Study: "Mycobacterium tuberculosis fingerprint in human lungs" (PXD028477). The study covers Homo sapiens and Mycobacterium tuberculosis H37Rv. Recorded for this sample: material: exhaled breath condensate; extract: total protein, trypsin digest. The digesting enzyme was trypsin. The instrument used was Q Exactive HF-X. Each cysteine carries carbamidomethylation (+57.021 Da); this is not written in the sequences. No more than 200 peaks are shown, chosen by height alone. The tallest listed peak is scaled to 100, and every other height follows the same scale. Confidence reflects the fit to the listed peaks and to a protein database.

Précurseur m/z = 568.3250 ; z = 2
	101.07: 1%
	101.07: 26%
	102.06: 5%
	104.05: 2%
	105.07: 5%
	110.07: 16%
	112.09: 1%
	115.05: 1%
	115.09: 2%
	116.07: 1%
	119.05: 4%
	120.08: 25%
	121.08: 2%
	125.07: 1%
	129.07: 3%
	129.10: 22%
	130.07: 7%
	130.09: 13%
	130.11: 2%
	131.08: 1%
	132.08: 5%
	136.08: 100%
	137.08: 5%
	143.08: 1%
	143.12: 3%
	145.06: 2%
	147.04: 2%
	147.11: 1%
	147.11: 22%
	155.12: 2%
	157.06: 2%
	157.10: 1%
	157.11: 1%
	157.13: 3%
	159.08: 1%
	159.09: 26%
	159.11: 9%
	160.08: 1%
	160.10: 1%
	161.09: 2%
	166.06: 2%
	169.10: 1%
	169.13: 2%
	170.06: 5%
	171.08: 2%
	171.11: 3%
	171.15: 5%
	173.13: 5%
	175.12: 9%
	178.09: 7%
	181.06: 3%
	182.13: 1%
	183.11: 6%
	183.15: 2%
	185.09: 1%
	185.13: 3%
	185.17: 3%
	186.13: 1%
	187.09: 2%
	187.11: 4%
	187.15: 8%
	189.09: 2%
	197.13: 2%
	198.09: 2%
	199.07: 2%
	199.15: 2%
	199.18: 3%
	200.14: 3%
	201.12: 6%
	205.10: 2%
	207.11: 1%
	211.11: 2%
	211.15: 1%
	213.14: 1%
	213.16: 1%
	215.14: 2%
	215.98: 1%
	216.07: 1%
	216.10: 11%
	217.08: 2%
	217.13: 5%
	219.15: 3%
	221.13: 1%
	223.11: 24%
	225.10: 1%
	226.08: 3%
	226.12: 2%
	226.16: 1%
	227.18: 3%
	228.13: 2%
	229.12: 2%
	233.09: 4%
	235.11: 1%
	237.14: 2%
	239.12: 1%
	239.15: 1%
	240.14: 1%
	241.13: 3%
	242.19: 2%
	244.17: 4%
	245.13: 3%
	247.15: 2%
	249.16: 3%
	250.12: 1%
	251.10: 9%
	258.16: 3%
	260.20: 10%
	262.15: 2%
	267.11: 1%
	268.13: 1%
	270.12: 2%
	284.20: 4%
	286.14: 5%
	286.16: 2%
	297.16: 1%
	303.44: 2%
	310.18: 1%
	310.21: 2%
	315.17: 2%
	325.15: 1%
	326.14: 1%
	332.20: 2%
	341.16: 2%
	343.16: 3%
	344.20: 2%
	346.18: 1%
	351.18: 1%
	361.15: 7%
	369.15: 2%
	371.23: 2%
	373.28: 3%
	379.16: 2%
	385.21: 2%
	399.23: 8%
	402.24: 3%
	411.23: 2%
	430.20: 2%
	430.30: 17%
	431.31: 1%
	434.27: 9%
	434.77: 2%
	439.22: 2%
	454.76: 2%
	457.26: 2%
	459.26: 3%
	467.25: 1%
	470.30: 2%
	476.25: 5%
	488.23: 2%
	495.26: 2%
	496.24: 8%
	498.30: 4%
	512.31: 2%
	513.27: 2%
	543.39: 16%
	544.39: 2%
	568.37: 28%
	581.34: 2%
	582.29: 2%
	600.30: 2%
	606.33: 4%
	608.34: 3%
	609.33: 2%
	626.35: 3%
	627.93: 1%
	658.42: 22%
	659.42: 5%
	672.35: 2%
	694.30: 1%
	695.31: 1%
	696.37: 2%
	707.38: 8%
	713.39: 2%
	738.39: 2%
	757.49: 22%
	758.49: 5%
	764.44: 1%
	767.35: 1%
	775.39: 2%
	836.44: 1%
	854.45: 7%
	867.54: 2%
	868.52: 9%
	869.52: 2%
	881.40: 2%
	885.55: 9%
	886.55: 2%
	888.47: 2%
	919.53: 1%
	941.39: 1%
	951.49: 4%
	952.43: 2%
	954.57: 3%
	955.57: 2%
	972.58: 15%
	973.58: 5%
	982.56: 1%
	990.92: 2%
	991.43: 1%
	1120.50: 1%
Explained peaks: y1 at 147.11; y2 at 260.20; y3 at 373.28; y4 at 430.30; y5 at 543.39; y6 at 658.42; y7 at 757.49; y8 at 885.55; y9 at 972.58; b2 at 251.10; b3 at 379.16; y1-H2O at 129.10; y1-NH3 at 130.09; y2-H2O at 242.19; y8-H2O at 867.54; y8-NH3 at 868.52; y8-H2O++ at 434.27; y9-H2O at 954.57; b2-H2O at 233.09; b3-H2O at 361.15; a2 at 223.11; internal IG-CO at 143.12; internal IG at 171.11; internal SQ-H2O at 198.09; internal LI-CO at 199.18; internal QV-CO at 200.14; internal DI-CO at 201.12; internal SQ at 216.10; internal LI at 227.18; internal QV at 228.13; internal DI at 229.12; internal IGL at 284.20; internal DIG at 286.14; internal SQV-H2O at 297.16; internal SQV at 315.17; internal QVD at 343.16; internal VDIG at 385.21; internal DIGL at 399.23; internal SQVD at 430.20; Q immonium at 101.07; Y immonium at 136.08; y1-H2O isotope at 130.11; Y immonium isotope at 137.08; y4 isotope at 431.31; y8-H2O++ isotope at 434.77; y5 isotope at 544.39; y6 isotope at 659.42; y7 isotope at 758.49; y8-NH3 isotope at 869.52; y8 isotope at 886.55; y9-H2O isotope at 955.57; y9 isotope at 973.58
Candidate sequences: {"YSQVDIGLIK": "99%"}
Formula: C52H86N12O16 | Theoretical neutral mass: 1134.6285 Da | Mass error: +6.1 ppm | Taxon: Homo sapiens